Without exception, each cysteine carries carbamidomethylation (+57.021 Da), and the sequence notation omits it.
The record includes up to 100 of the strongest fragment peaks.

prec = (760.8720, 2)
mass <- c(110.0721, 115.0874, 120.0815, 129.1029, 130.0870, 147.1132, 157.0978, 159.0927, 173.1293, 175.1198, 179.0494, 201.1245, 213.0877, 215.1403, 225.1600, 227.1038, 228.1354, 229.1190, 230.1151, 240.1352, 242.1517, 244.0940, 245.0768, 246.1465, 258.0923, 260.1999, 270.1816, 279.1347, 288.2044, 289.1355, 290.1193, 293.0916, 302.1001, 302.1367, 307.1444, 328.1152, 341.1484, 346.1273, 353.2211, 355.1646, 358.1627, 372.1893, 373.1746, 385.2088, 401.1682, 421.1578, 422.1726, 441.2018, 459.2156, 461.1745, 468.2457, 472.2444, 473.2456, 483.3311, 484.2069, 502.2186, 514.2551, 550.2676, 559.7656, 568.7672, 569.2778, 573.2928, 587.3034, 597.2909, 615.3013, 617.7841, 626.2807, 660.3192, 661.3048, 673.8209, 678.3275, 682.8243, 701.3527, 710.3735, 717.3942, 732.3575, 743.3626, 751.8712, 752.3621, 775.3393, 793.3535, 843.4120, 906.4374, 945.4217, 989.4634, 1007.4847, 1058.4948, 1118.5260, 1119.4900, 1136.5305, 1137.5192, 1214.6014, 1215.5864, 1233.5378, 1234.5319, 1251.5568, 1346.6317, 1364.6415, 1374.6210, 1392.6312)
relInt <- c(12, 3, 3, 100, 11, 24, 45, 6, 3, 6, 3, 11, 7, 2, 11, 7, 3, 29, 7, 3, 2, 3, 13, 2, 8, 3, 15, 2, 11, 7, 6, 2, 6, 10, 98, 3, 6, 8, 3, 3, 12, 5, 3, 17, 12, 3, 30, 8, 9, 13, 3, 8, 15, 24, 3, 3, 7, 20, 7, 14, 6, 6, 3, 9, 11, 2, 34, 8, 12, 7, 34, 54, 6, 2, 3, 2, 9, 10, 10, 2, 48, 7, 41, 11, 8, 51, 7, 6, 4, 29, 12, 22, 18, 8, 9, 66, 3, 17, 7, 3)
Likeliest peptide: GVIDETLDQKDCK, 99%
Molecular formula: C62H105N17O25S | Monoisotopic mass: 1519.7188 Da | Mass error: +7.0 ppm | Cleavages seen: 12 of 12 | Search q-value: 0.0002 | Stretches of unproven order: none
Interpreted peaks: a(2) 129.1029, y(1)-NH3 130.0870, y(1) 147.1132, b(2) 157.0978, internal ID-CO 201.1245, internal TL 215.1403, internal ID 229.1190, internal DQ 244.0940, internal DE 245.0768, b(3) 270.1816, y(2)-H2O 289.1355, y(2)-NH3 290.1193, y(2) 307.1444, internal DET-H2O 328.1152, internal DET 346.1273, internal IDE 358.1627, internal DQK 372.1893, b(4) 385.2088, y(3) 422.1726, b(5) 514.2551, y(4) 550.2676, y(9)-H2O²⁺ 559.7656, y(9)²⁺ 568.7672, a(6) 587.3034, b(6)-H2O 597.2909, b(6) 615.3013, y(10)²⁺ 626.2807, y(5)-H2O 660.3192, y(5)-NH3 661.3048, y(11)-H2O²⁺ 673.8209, y(5) 678.3275, y(11)²⁺ 682.8243, b(7)-H2O 710.3735, y(12)²⁺ 732.3575, prec-H2O²⁺ 751.8712, prec-NH3²⁺ 752.3621, y(6)-H2O 775.3393, y(6) 793.3535, b(8) 843.4120, y(7) 906.4374, y(8) 1007.4847, y(9)-H2O 1118.5260, y(9) 1136.5305, b(11) 1214.6014, y(10)-H2O 1233.5378, y(10)-NH3 1234.5319, y(10) 1251.5568, y(11)-H2O 1346.6317, y(11) 1364.6415, b(12) 1374.6210

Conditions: Species sampled: Nematostella vectensis. The study asks how abiotic stress affects venom (toxin) production in the sea anemone Nematostella vectensis from populations along a latitudinal cline. For proteomics, female polyps from a Massachusetts and a North Carolina population were exposed to a combined stress (heat, salinity, UV) or kept at control conditions, and their proteomes were compared by label-free quantification, with control and stress samples run in pairs and technical triplicates. Sample details: material: whole polyps (3 females pooled); strain: North Carolina population; treatment: control (20 °C, normal conditions). Enzyme: trypsin. The measurements used Q Exactive as the mass spectrometer and HCD for fragmentation.